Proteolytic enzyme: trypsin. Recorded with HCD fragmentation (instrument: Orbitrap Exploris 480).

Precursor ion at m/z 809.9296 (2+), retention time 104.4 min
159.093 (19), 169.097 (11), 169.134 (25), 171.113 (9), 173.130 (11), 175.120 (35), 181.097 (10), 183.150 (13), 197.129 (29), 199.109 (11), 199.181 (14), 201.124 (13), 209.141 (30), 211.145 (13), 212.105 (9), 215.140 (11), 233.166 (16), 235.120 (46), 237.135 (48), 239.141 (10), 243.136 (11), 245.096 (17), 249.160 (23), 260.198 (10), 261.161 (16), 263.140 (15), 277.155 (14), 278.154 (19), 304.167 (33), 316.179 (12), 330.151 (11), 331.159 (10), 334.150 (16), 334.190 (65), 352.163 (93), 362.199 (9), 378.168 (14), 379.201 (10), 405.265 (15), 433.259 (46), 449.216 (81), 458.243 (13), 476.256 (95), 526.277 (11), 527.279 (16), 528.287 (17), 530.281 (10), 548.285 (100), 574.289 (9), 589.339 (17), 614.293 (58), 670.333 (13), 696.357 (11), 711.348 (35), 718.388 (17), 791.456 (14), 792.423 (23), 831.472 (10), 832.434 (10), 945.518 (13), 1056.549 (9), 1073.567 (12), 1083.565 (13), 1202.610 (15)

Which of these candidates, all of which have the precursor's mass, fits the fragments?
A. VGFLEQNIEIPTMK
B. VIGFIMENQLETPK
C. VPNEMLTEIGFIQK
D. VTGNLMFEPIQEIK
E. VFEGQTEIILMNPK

Which one? A, VGFLEQNIEIPTMK. Per candidate, the matched b and y ions number 10 for A, 1 for B, 1 for C, 2 for D and 0 for E.

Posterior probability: 99%
Annotated peaks: 278.15 y2; 304.17 b3; 379.20 y3; 458.24 y4-H2O; 476.26 y4; 528.29 b5-H2O; 589.34 y5; 718.39 y6; 831.47 y7; 945.52 y8; 1056.55 y9-NH3; 1073.57 y9; 1202.61 y10